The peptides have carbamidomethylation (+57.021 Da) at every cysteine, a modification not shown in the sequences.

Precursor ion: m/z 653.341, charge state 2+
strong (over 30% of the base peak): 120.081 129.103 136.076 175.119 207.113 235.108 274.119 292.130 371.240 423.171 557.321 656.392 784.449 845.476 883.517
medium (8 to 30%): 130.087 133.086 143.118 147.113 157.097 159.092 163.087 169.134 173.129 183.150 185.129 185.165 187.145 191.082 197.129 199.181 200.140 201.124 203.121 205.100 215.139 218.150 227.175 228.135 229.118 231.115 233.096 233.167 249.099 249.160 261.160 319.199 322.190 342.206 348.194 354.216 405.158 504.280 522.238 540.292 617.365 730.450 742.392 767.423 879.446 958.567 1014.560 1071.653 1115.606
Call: (carb)-FTMVQVWPVR (0.99)
Modified residues: carbamylation on the N-terminus
Theoretical neutral mass: 1304.6700 Da
Matched intensity: 59%
Bonds covered: 8 of 9
Protein match: V-type proton ATPase catalytic subunit A (ATP6V1A, P38606)
Position in protein: 203-212
Order taken from the database: P8-V9
Ion assignments: immonium F (120.081) | immonium W (159.092) | a1 (163.087) | internal PV-CO (169.134) | y1 (175.119) | b1 (191.082) | internal PV (197.129) | internal VQ-CO (200.140) | internal MV-CO (203.121) | internal TM-CO (205.100) | internal VQ (228.135) | internal MV (231.115) | internal TM (233.096) | b2-H2O (274.119) | b2 (292.130) | y3-NH3 (354.216) | y3 (371.240) | b3-H2O (405.158) | b3 (423.171) | b4 (522.238) | y4-NH3 (540.292) | y4 (557.321) | y5 (656.392) | y6-NH3 (767.423) | y6 (784.449) | y7 (883.517) | y8 (1014.560) | y9 (1115.606)

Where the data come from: Organism: Homo sapiens. Sample details: run type: fraction series; strain: HEK293; material: cells; dose: 250 µg peptide; fraction: 04. Protease: trypsin. Fragmentation was done with HCD.